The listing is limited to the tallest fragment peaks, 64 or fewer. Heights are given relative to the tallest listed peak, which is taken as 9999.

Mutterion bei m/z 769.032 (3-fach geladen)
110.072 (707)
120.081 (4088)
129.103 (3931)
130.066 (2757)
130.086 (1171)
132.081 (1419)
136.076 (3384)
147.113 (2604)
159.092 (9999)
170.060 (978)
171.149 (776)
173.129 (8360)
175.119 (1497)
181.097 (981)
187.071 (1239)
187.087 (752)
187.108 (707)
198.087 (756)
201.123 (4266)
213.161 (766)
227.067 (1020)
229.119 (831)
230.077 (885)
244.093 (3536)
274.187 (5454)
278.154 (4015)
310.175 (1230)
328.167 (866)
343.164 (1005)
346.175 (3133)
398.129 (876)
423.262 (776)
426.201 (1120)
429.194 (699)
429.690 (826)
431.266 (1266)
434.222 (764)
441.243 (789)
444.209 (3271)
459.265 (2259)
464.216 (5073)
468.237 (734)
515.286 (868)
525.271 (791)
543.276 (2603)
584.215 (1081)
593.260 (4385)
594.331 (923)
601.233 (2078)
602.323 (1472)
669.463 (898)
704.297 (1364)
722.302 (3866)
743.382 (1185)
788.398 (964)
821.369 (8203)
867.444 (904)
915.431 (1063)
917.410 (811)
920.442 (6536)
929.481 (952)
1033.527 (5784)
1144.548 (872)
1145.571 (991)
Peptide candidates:
- SLQDVGGDANWQLVVEEGEMK picked at isotope +1 [90%]
Calculated mass: 2303.0740 Da
Explained intensity: 62%
Cleavages seen: 11 of 20
Residues the ladder does not order: S1-L2, Q3-D4, G6-Q12, G18-E19
Matched peaks: 129.10 y1-H2O; 130.09 y1-NH3; 147.11 y1; 159.09 imm. W; 173.13 a2; 187.07 internal DA; 201.12 b2; 213.16 internal LV; 229.12 internal VE; 230.08 internal GGD; 244.09 internal QD; 278.15 y2; 343.16 internal QDV; 426.20 b4-H2O; 444.21 b4; 464.22 y4; 515.29 a5; 525.27 b5-H2O; 543.28 b5; 593.26 y5; 704.30 y6-H2O; 722.30 y6; 821.37 y7; 920.44 y8; 1033.53 y9; 1144.55 y10-NH3

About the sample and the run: The sample comes from Homo sapiens. The experiment used HCD for fragmentation.